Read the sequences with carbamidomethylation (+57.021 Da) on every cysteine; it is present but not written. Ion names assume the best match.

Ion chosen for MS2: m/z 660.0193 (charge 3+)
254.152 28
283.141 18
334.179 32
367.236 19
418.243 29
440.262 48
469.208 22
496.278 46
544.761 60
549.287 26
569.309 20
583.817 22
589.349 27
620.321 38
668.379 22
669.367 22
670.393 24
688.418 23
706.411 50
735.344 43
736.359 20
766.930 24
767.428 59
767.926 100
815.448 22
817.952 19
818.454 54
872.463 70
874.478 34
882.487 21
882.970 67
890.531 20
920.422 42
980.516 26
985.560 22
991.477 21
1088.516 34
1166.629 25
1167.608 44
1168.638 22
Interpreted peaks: 418.243 is y4+, 549.287 is y5+ +M, 620.321 is y6+ +A, 735.344 is y7+ +D, 920.422 is y9+ +NA, 991.477 is y10+ +A, 1088.516 is y11+ +P, 544.761 is y11++, 890.531 is b9+, 254.152 is internal PGV, 283.141 is internal PAN, 367.236 is internal LPGV, 469.208 is internal PANAD, 496.278 is internal PGVLE
Best hit: ALPGVLEPLPANADAMAATR (prob. 0.90)
Calculated monoisotopic mass: 1977.0353 Da
Mass error: +0.4 ppm
Bond coverage: 7 of 19
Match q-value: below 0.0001
Measured neutral mass: 1977.036 Da

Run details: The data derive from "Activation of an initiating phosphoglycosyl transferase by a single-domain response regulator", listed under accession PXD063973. Taxonomy: Myxococcus xanthus DK 1622. Sample details: strain: DK1622 background; material: cells. Protease used: trypsin. For these measurements the instrument was Orbitrap Exploris 480 and fragmentation was done by HCD.